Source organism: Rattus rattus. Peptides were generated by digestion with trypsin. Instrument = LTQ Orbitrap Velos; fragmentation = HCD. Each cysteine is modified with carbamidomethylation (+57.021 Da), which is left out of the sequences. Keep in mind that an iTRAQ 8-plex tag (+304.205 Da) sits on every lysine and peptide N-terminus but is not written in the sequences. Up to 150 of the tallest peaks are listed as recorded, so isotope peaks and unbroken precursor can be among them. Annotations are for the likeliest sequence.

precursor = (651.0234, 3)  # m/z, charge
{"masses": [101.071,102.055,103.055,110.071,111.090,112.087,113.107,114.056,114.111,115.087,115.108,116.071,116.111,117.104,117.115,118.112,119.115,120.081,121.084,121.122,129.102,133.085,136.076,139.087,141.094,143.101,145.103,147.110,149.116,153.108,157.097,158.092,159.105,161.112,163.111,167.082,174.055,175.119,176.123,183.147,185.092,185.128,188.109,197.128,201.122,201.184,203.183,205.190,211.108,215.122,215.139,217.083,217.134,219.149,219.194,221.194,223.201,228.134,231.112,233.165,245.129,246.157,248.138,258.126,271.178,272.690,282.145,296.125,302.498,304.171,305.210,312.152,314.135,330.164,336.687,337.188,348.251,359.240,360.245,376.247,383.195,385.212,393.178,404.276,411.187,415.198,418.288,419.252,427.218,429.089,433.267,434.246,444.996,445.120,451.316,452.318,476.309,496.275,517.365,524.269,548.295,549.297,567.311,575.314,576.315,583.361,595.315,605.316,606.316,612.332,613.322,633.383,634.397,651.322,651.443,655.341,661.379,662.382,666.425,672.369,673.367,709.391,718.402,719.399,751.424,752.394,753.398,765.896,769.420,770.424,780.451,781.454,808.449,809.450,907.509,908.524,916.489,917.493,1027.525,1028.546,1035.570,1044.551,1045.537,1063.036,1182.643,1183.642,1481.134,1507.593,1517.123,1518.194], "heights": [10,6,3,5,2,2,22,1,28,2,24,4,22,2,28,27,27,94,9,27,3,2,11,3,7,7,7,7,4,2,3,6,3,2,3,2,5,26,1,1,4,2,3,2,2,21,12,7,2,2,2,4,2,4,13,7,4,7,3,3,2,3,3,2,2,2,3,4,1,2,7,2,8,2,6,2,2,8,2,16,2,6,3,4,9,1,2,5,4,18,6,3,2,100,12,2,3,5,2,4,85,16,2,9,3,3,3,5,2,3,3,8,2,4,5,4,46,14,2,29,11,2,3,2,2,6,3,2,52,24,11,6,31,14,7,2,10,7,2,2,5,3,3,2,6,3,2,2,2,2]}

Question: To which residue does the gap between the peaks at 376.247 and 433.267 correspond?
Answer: gap=57.020; residue=glycine (G); residue mass=57.021

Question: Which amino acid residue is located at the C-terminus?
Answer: That is arginine (R).

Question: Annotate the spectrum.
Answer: 175.119 y1, 246.157 y2, 359.240 y3, 575.314 y5, 672.369 y6, 336.687 y6++, 769.420 y7, 385.212 y7++, 916.489 y8, 1044.551 y9, 376.247 b1, 433.267 b2, 548.295 b3, 661.379 b4, 808.449 b5, 907.509 b6, 1035.570 b7, 1182.643 b8, 158.092 y1-NH3, 655.341 y6-NH3, 752.394 y7-NH3, 1027.525 y9-NH3, 348.251 a1, 633.383 a4, 780.451 a5, 157.097 internal PS-CO, 167.082 internal PS-H2O, 185.092 internal PS, 185.128 internal LA, 217.083 internal SE, 217.134 internal FP-CO, 228.134 internal VQ, 245.129 internal FP, 282.145 internal PPS, 296.125 internal PSE-H2O, 312.152 internal SEL-H2O, 314.135 internal PSE, 330.164 internal SEL, 411.187 internal PPSE, 427.218 internal PSEL, 524.269 internal PPSEL, 595.315 internal PPSELA, 101.071 immonium Q, 102.055 immonium E, 112.087 immonium R-NH3, 305.210 tag ion, 113.107 reporter, 114.111 reporter, 115.108 reporter, 116.111 reporter, 117.104 reporter, 117.115 reporter, 118.112 reporter, 119.115 reporter, 121.122 reporter, 176.123 y1 M+1, 337.188 y6++ M+1, 360.245 y3 M+1, 549.297 b3 M+1, 576.315 y5 M+1, 634.397 a4 M+1, 662.382 b4 M+1, 673.367 y6 M+1, 753.398 y7-NH3 M+1, 770.424 y7 M+1, 781.454 a5 M+1, 809.450 b5 M+1, 908.524 b6 M+1, 917.493 y8 M+1, 1183.642 b8 M+1

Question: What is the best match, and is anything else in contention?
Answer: AGDLFVQFPPSELAR (99%)

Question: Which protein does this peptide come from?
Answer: TBC1 domain family member 20 (Tbc1d20, F7EVY6, Rattus norvegicus), residues 294 to 308.

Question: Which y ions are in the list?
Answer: y1, y2, y3, y5, y6, y7, y8 and y9.

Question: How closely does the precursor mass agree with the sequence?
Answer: Expected m/z 651.0245; deviation -1.7 ppm.